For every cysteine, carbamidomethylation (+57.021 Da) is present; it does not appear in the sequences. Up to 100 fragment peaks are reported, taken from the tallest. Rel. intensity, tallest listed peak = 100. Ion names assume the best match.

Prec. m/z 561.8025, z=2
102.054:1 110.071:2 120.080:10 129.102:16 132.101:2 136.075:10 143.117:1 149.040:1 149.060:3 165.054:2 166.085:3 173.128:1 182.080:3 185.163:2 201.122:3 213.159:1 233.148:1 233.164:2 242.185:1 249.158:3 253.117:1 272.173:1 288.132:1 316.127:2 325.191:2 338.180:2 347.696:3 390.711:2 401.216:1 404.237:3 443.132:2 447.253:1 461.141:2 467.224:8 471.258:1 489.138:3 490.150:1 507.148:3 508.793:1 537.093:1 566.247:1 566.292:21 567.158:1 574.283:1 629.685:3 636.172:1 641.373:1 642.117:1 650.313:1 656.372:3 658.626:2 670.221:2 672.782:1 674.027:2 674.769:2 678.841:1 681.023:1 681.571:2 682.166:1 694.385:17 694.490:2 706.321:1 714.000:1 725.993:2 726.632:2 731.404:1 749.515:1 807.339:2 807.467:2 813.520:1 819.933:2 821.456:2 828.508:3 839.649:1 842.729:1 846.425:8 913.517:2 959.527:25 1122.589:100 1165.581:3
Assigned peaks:
182.080  y(1)
338.180  y(2)
467.224  y(3)
566.292  y(4)
694.385  y(5)
347.696  y(5)(2+)
807.467  y(6)
404.237  y(6)(2+)
316.127  b(3)
656.372  b(6)
471.258  b(8)(2+)
288.132  a(3)
1122.589  parent
102.054  imm E
120.080  imm F
136.075  imm Y
Peptide matches: {"[Gln->pyro-Glu]-QGFLKVERY": "99%"}
Elemental formula: C53H79N13O14; Theoretical neutral mass: 1121.5869 Da; Residues whose order the peaks leave open: Q1-F3

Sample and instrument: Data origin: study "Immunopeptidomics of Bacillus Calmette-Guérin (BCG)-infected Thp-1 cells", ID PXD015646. Sample conditions: organism: Homo sapiens infected with Mycobacterium bovis BCG; strain: THP-1; material: macrophage-like cells (PMA-differentiated); treatment: infection with BCG-GFP; extract: HLA class I-bound peptides (W6/32 immunoprecipitation); fraction: pooled odd HPLC fractions. The peptides were measured without protease digestion. The measurements were made on Orbitrap Fusion Lumos.